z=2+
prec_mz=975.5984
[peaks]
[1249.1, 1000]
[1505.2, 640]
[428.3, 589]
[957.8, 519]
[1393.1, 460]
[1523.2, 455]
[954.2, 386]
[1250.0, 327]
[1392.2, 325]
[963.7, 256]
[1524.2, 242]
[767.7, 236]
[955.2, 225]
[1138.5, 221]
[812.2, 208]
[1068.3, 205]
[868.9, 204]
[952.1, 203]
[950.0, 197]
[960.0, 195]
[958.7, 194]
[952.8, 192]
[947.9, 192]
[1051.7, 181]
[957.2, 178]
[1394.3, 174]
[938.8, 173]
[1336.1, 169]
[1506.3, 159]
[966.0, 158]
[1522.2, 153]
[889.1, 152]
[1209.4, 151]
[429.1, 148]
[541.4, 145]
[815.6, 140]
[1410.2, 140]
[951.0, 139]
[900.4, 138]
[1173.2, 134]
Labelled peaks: 428.3 is y4; 429.1 is y4 isotope; 541.4 is y5; 767.7 is y7; 812.2 is y16++; 868.9 is y17++; 1249.1 is y12; 1250.0 is y12 isotope; 1336.1 is y13; 1393.1 is y14; 1394.3 is y14 isotope; 1410.2 is b14; 1505.2 is b15-H2O or y15-NH3; 1522.2 is y15; 1523.2 is b15; 1524.2 is b15 isotope
First choice: TLITEGSPALSLLLIPALK
Certainty: firm, 99%
PTMs: none; Chemical formula: C91H160N20O26; Precursor error: +0.5 ppm; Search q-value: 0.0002; From protein: non-specific serine/threonine protein kinase (SELMODRAFT_406890, D8R397); Position in protein: 552-570; Protein's organism: Selaginella moellendorffii; Order not fixed by the main ion series: T1-L2, P8-L12, P16-K19

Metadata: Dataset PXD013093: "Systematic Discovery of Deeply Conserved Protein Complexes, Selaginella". Organism of origin: Selaginella moellendorffii. Conditions of this sample: run type: fraction series; material: green tissue; extract: native protein extract, size exclusion chromatography; fraction: SEC fraction 05. Proteolysis: trypsin. Recorded on Orbitrap Fusion Lumos. Fragment m/z values are accurate only to about 0.5.